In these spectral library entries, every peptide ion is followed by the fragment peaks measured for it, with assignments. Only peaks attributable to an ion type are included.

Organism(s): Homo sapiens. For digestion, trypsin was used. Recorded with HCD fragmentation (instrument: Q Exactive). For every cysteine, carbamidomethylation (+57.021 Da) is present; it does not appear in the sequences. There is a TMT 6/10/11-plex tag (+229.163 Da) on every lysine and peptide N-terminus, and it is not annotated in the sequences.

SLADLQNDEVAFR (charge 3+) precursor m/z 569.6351
120.081 (8.98) (imm(F))
158.092 (4.23) (y1-NH3)
175.119 (14.69) (y1)
191.118 (2.47) (internal AF-CO)
219.113 (1.95) (internal AF)
230.077 (4.02) (internal ND)
230.170 (17.25) (intact tag)
242.150 (1.36) (internal LQ)
245.077 (2.86) (internal DE)
289.207 (2.07) (a1)
305.161 (6.34) (y2-NH3)
317.202 (10.01) (b1)
322.187 (5.36) (y2)
341.110 (1.92) (internal NDE-H2O)
344.145 (1.88) (internal DEV)
359.120 (4.48) (internal NDE)
376.198 (3.16) (y3-NH3)
393.224 (12.60) (y3)
402.292 (4.50) (a2)
430.286 (19.56) (b2)
473.329 (4.02) (a3)
492.293 (13.66) (y4)
501.324 (14.21) (b3)
588.356 (1.63) (a4)
598.339 (1.50) (b4-H2O)
603.325 (4.32) (y5-H2O)
616.351 (100.00) (b4)
621.336 (14.22) (y5)
701.439 (1.48) (a5)
729.434 (8.79) (b5)
736.363 (7.91) (y6)
833.380 (5.47) (y7-NH3)
850.406 (11.77) (y7)
857.491 (2.93) (b6)
961.438 (4.95) (y8-NH3)
978.464 (1.81) (y8)
Probability correct: 99%

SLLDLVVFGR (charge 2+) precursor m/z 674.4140
120.081 (22.71) (imm(F))
158.092 (14.20) (y1-NH3)
175.119 (30.83) (y1)
201.123 (4.01) (internal LD-CO)
213.160 (5.35) (internal LV)
215.114 (13.84) (y2-NH3)
219.149 (5.44) (internal VF-CO)
229.118 (4.74) (internal LD)
230.170 (54.65) (intact tag)
232.140 (7.56) (y2)
247.144 (2.24) (internal VF)
289.207 (11.71) (a1)
312.228 (2.28) (internal LVV)
317.202 (33.16) (b1)
328.187 (7.47) (internal DLV)
342.203 (9.72) (internal LLD)
362.182 (18.27) (y3-NH3)
379.209 (10.26) (y3)
402.291 (11.04) (a2)
412.275 (2.42) (b2-H2O)
427.255 (1.97) (internal DLVV)
430.287 (23.39) (b2)
441.271 (4.73) (internal LDLV)
455.287 (2.06) (internal LLDL)
461.251 (6.83) (y4-NH3)
478.276 (11.46) (y4)
515.375 (2.19) (a3)
543.370 (12.70) (b3)
577.346 (5.88) (y5)
658.397 (100.00) (b4)
665.408 (4.79) (precursor-H2O++)
690.430 (79.22) (y6)
743.486 (3.70) (a5)
771.482 (57.39) (b5)
805.457 (16.91) (y7)
842.554 (5.85) (a6)
870.550 (52.12) (b6)
918.540 (14.52) (y8)
969.613 (10.34) (b7)
1031.625 (12.62) (y9)
Probability correct: 99%

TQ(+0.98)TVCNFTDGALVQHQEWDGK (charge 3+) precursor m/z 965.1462
120.081 (22.03) (imm(F))
230.170 (72.51) (intact tag)
242.149 (4.54) (internal GAL)
258.108 (4.70) (internal QE)
266.125 (18.25) (internal QH)
331.218 (5.97) (b1)
376.276 (30.69) (y1)
421.172 (4.60) (internal FTDG)
432.265 (7.92) (a2)
433.297 (100.00) (y2)
460.260 (20.19) (b2)
548.326 (29.81) (y3)
561.308 (39.06) (b3)
564.785 (16.61) (y7++)
632.382 (7.68) (a4)
660.376 (49.10) (b4)
734.401 (38.75) (y4)
820.408 (26.42) (b5)
845.444 (7.28) (y5-H2O)
863.446 (51.51) (y5)
934.449 (55.08) (b6)
974.481 (20.04) (y6-NH3)
991.503 (23.29) (y6)
1081.519 (28.81) (b7)
1128.565 (26.03) (y7)
1182.561 (8.18) (b8)
1256.616 (17.85) (y8)
1280.566 (7.20) (b9-NH3)
1297.589 (20.32) (b9)
1354.603 (16.44) (b10)
1355.680 (6.74) (y9)
1425.654 (20.29) (b11)
1538.728 (7.23) (b12)
Probability correct: 99%

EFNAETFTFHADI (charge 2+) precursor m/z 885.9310
120.081 (70.12) (imm(F))
181.109 (17.03) (internal HA-CO)
209.104 (40.67) (internal HA)
221.129 (9.88) (internal TF-CO)
230.171 (27.66) (intact tag)
231.114 (9.56) (internal TF-H2O)
249.124 (7.11) (internal TF)
257.140 (12.24) (internal FH-CO)
285.135 (24.54) (internal FH)
324.131 (18.29) (internal HAD)
331.219 (12.05) (a1)
356.172 (6.39) (internal FHA)
359.214 (30.64) (b1)
386.183 (6.34) (internal TFH)
437.215 (4.64) (y4-H2O)
455.226 (22.47) (y4)
457.221 (2.26) (internal TFHA)
471.199 (5.42) (internal FHAD)
478.287 (3.76) (a2)
506.282 (18.85) (b2)
592.331 (5.62) (a3)
620.326 (41.16) (b3)
663.367 (10.73) (a4)
691.363 (47.53) (b4)
792.411 (14.34) (a5)
820.407 (100.00) (b5)
877.423 (8.10) (precursor-NH3++)
893.460 (10.74) (a6)
903.443 (31.05) (b6-H2O)
921.454 (72.85) (b6)
1040.527 (14.36) (a7)
1050.513 (17.30) (b7-H2O)
1068.524 (39.62) (b7)
1141.577 (12.18) (a8)
1151.560 (51.07) (b8-H2O)
1169.570 (46.07) (b8)
1288.645 (11.00) (a9)
1298.628 (18.21) (b9-H2O)
1316.640 (14.56) (b9)
Probability correct: 99%

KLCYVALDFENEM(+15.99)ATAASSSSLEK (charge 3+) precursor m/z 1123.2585
120.081 (4.82) (imm(F))
173.092 (2.52) (internal AT)
230.170 (37.33) (intact tag)
277.118 (5.04) (internal FE)
376.276 (37.23) (y1)
430.775 (12.24) (b3++)
505.318 (24.33) (y2)
512.307 (18.43) (b4++)
561.841 (25.49) (b5++)
587.427 (12.12) (b1)
597.360 (39.89) (b6++)
618.405 (11.64) (y3)
653.902 (17.79) (b7++)
700.513 (5.48) (b2)
705.436 (15.39) (y4)
711.415 (100.00) (b8++)
784.949 (17.87) (b9++)
792.469 (11.67) (y5)
849.471 (30.35) (b10++)
860.545 (5.08) (b3)
879.498 (20.75) (y6)
966.530 (31.96) (y7)
995.613 (6.09) (a4)
1023.608 (10.86) (b4)
1037.568 (29.57) (y8)
1090.591 (5.47) (y9-H2O)
1108.609 (17.57) (y9)
1121.570 (2.56) (b15-H2O++)
1193.706 (10.97) (b6)
1194.711 (14.87) (b6 iso1)
1209.653 (20.10) (y10)
1280.690 (8.52) (y11)
1306.797 (9.34) (b7)
1421.821 (16.03) (b8)
1568.892 (2.85) (b9)
1697.927 (2.69) (b10)
Probability correct: 90%